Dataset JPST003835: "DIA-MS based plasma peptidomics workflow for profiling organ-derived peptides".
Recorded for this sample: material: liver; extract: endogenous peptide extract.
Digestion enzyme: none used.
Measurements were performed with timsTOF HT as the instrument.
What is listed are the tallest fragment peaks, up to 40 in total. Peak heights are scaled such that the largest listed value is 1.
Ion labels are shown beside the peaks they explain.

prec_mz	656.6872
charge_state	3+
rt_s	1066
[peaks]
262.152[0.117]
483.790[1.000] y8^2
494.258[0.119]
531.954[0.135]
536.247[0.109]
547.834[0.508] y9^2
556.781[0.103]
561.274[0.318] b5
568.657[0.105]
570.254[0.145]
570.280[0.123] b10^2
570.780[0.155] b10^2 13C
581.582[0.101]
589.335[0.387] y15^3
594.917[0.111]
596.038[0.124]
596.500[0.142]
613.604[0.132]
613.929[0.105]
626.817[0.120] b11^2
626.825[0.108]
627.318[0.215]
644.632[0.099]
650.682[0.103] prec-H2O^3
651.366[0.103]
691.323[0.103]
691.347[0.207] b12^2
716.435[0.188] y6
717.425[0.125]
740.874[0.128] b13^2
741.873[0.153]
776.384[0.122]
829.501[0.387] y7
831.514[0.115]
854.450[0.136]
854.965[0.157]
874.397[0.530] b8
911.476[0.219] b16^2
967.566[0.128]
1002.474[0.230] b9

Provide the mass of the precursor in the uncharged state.
1967.040 Da; that is (m/z − 1.00728) times 3.

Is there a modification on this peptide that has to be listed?
None.

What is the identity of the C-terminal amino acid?
That is lysine (K).

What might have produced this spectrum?
SDRTTPTDKHIEVLIDK (0.99)